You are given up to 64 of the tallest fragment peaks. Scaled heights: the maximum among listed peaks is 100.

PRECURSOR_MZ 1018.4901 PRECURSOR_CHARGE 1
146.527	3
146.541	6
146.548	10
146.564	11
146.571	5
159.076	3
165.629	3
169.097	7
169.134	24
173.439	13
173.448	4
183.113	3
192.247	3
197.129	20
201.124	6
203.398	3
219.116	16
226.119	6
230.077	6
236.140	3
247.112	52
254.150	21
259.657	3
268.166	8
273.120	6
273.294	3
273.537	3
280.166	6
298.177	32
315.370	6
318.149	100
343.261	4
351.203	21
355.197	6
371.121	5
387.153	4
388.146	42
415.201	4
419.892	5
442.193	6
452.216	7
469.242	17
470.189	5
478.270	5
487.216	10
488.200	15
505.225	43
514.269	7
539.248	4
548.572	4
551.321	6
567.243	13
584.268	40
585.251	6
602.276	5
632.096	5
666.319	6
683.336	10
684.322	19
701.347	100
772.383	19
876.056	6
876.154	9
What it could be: {"M[+15.9949]VAPVTGNDV": "high, 90%"}
Modifications: oxidation on M1
Elemental formula: C42H71N11O16S
Explained intensity: 78%
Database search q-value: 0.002
Protein match: Syntenin-1 (SDCBP, O00560)
Protein positions: 92-101
Organism: Homo sapiens
Neutral mass: 1017.483 Da
Residues whose order the peaks leave open: M1-V2, T6-V10
Interpreted peaks:
146.527	3 [?]
146.541	6 [?]
146.548	10 [?]
146.564	11 [?]
146.571	5 [?]
159.076	3 [int. TG]
165.629	3 [?]
169.097	7 [int. AP]
169.134	24 [int. PV-CO]
173.439	13 [?]
173.448	4 [?]
183.113	3 [b2-CH4SO]
192.247	3 [?]
197.129	20 [int. PV]
201.124	6 [int. VT]
203.398	3 [?]
219.116	16 [a2]
226.119	6 [?]
230.077	6 [int. ND]
236.140	3 [?]
247.112	52 [b2]
254.150	21 [b3-CH4SO]
259.657	3 [?]
268.166	8 [int. VAP]
273.120	6 [int. TGN]
273.294	3 [?]
273.537	3 [?]
280.166	6 [int. PVT-H2O]
298.177	32 [int. PVT]
315.370	6 [?]
318.149	100 [b3]
343.261	4 [?]
351.203	21 [b4-CH4SO]
355.197	6 [int. PVTG]
371.121	5 [?]
387.153	4 [?]
388.146	42 [int. TGND]
415.201	4 [b4]
419.892	5 [?]
442.193	6 [?]
452.216	7 [?]
469.242	17 [int. PVTGN]
470.189	5 [?]
478.270	5 [?]
487.216	10 [y5-H2O]
488.200	15 [y5-NH3]
505.225	43 [y5]
514.269	7 [b5]
539.248	4 [?]
548.572	4 [?]
551.321	6 [b6-CH4SO]
567.243	13 [?]
584.268	40 [int. PVTGND]
585.251	6 [?]
602.276	5 [?]
632.096	5 [?]
666.319	6 [?]
683.336	10 [y7-H2O]
684.322	19 [y7-NH3]
701.347	100 [y7]
772.383	19 [y8]
876.056	6 [?]
876.154	9 [?]

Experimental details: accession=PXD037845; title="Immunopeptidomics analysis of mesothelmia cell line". The sample comes from Homo sapiens. HLA class I immunopeptidome of a patient-derived epithelioid mesothelioma cell line, explored to find candidate tumor antigens (cancer testis antigens, endogenous retrovirus-derived and modified peptides) for vaccines. HLA-I peptides were immunoprecipitated from one cell line and fractionated into 10 pooled RP-HPLC fractions, each analysed by LC-MS/MS. The workflow contained no protease digestion step. Acquisition was done on Orbitrap Fusion.